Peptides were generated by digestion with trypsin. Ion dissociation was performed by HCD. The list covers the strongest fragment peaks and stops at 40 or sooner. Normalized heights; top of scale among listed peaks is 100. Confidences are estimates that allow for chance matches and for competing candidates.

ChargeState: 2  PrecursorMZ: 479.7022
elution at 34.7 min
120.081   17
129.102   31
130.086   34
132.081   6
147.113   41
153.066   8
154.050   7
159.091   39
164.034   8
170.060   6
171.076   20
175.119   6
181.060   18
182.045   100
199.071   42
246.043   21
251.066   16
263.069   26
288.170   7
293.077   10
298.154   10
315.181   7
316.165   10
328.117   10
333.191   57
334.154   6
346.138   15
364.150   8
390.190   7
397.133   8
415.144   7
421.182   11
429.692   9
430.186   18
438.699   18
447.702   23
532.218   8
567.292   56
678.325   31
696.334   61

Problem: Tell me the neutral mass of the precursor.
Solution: Neutral mass: 957.390 Da; formula: (m/z − 1.00728) × 2.

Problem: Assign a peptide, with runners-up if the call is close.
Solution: DM(+15.99)ESFWK - almost certain

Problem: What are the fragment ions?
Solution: 696.334 (y5); 333.191 (y2); 567.292 (y4); 199.071 (b2-64); 147.113 (y1); 159.091 (Imm-W); 130.086 (y1-17); 678.325 (y5-18); 129.102 (y1-18); 263.069 (b2); 447.702 (precursor-64(2+)); 120.081 (Imm-F); 346.138 (internal ESF-18); 316.165 (y2-17); 364.150 (internal ESF); 415.144 (b4-64); 315.181 (y2-18); 334.154 (internal FW)

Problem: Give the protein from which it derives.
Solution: Polycomb protein SCMH1 (SCMH1, Q96GD3), residues 560 to 566.

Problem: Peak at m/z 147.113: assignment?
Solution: The signal at m/z 147.113 is annotated y1: the last residue (K), charge 1+.

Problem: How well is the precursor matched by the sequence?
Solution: -0.4 ppm, based on a calculated m/z of 479.7024.